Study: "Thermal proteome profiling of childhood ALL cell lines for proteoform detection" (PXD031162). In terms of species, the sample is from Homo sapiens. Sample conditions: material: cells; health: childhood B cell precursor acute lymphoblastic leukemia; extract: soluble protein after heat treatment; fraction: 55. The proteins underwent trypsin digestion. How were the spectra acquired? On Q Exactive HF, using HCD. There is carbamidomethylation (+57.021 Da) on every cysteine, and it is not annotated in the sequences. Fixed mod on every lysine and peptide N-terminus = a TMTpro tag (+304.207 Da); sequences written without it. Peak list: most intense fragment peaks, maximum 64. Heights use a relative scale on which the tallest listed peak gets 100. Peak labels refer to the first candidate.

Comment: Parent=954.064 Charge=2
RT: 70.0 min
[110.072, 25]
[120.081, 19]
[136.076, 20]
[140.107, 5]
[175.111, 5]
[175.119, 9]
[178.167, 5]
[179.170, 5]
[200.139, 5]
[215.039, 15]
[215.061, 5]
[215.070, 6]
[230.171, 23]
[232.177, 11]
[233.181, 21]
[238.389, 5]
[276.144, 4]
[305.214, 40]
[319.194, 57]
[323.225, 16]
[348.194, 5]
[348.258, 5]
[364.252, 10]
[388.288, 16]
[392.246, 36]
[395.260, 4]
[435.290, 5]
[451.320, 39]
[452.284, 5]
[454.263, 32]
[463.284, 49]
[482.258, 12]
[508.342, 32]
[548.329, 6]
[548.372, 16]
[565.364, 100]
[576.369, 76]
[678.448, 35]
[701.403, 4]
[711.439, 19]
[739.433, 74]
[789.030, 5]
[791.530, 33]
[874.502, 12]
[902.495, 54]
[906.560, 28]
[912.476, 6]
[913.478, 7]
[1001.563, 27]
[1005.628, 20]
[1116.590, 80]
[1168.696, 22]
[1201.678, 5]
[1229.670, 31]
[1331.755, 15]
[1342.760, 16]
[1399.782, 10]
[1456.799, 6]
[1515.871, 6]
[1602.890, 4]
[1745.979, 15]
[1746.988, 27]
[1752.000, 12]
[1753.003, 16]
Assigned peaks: y1+ +K = 451.320; y2+ +G = 508.342; y3+ +G = 565.364; y4+ +I = 678.448; y5+ +L = 791.530; y6+ +D = 906.560; y7+ +V = 1005.628; y8+ +Y = 1168.696; y9+ +Y = 1331.755; y11+ +AL = 1515.871; b1+ +S = 392.246; b2+ +A = 463.284; b3+ +L = 576.369; b4+ +Y = 739.433; b5+ +Y = 902.495; b6+ +V = 1001.563; b7+ +D = 1116.590; b8+ +L = 1229.670; b9+ +I = 1342.760; b10+ +G = 1399.782; b11+ +G = 1456.799; a1+ = 364.252; a2+ = 435.290; a3+ = 548.372; a4+ = 711.439; a5+ = 874.502; a8+ = 1201.678; ALY internal = 348.194; immonium Y = 136.076; intact tag = 305.214
Best hit: SALYYVDLIGGK
Est. probability: 99%
Monoisotopic mass: 1906.1061 Da | Matched intensity: 69% | Bonds covered: 11 of 11 | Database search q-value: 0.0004 | Protein: Acylamino-acid-releasing enzyme (APEH, P13798) | Residues: 280-291 | Species: Homo sapiens | Order taken from the database: none